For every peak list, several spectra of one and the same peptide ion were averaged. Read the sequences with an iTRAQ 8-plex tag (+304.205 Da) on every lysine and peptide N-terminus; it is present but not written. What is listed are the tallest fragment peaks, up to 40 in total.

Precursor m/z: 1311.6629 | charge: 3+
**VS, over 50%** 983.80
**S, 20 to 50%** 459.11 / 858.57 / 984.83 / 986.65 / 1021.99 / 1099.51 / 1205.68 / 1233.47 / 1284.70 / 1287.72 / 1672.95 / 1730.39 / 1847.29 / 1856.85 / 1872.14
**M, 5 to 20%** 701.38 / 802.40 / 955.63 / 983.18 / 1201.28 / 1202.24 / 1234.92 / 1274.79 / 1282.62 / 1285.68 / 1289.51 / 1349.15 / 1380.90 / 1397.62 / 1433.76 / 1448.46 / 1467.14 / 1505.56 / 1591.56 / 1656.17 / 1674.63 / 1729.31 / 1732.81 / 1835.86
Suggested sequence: QSQ[Deamidated]SAPLTVEEQIM[Oxidation]TIYTGTNGYLDGLEIGQVR
Match probability: 15%
Close rivals: Q[Deamidated]SQSAPLTVEEQIM[Oxidation]TIYTGTNGYLDGLEIGQVR, probability 15%; QSQSAPLTVEEQ[Deamidated]IM[Oxidation]TIYTGTNGYLDGLEIGQVR, probability 15%; QSQSAPLTVEEQIM[Oxidation]TIYTGTN[Deamidated]GYLDGLEIGQVR, probability 10%; something unlisted, probability 45%
Too few site-determining ions to place the modification firmly.
Fragment ions (top candidate): 459.11 -> y4, 701.38 -> y6, 802.40 -> b12^2, 983.18 -> b15^2, 986.65 -> y9, 1099.51 -> y10, 1433.76 -> y13, 1591.56 -> y15, 1835.86 -> a14

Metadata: Taxon: Arabidopsis thaliana. The data were collected using CID fragmentation. The fragment scans are low resolution (about ±0.5 m/z).